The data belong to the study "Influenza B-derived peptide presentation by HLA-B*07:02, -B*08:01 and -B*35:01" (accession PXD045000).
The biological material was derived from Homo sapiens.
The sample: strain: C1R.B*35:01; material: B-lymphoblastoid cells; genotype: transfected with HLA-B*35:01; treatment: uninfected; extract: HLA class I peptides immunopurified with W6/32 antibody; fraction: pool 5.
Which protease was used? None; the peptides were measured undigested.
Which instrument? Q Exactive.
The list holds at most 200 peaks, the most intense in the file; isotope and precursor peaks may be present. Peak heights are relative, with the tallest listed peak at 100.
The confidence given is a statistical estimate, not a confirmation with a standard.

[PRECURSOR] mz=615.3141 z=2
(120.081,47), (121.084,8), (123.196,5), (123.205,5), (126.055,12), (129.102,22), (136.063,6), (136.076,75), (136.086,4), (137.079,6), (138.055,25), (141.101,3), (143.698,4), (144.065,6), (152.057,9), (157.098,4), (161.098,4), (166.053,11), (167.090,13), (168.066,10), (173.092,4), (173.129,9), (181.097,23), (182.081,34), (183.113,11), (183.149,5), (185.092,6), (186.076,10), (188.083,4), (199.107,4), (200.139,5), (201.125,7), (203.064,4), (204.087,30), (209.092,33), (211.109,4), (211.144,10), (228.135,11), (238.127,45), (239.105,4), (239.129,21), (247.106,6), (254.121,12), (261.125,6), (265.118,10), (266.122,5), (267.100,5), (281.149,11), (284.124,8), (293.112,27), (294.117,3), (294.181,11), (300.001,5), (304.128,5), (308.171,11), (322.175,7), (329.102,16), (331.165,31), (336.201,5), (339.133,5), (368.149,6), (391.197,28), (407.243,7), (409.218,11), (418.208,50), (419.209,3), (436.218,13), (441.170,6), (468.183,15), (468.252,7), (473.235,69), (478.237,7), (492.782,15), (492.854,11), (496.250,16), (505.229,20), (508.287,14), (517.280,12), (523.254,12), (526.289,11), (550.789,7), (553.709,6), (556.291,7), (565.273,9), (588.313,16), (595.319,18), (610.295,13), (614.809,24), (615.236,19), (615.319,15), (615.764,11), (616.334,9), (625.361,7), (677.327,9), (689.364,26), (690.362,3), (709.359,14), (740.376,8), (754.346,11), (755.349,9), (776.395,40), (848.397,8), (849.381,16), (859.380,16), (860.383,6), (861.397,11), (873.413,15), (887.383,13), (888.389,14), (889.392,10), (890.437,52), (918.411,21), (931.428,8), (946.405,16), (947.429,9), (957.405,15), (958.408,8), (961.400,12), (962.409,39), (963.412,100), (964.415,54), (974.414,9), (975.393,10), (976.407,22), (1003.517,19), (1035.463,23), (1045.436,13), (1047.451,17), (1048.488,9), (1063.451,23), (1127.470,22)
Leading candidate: EPLNSTAVHVY, 0.99
Modifications: none
Formula: C55H84N14O18
Monoisotopic mass: 1228.6088 Da
Protein: Receptor-type tyrosine-protein phosphatase F (PTPRF, P10586)
Measured neutral mass: 1228.614 Da
Residues whose order the peaks leave open: none
Ions assigned: imm. Y 136.076 | y8 890.437 | y3 418.208 | y7 776.395 | y1 182.081 | b2-H2O 209.092 | y6 689.364 | y9 1003.517 | y5 588.313 | y8-NH3 873.413 | b4-H2O 436.218 | b5-H2O 523.254 | y4 517.280 | y2 281.149 | internal TAVH 409.218 | internal AVH 308.171 | y10 2+ 550.789 | internal AVHV 407.243 | b3-H2O 322.175 | imm. Y isotope 137.079 | internal VHV 336.201 | a2 199.107 | y3 isotope 419.209 | y6 isotope 690.362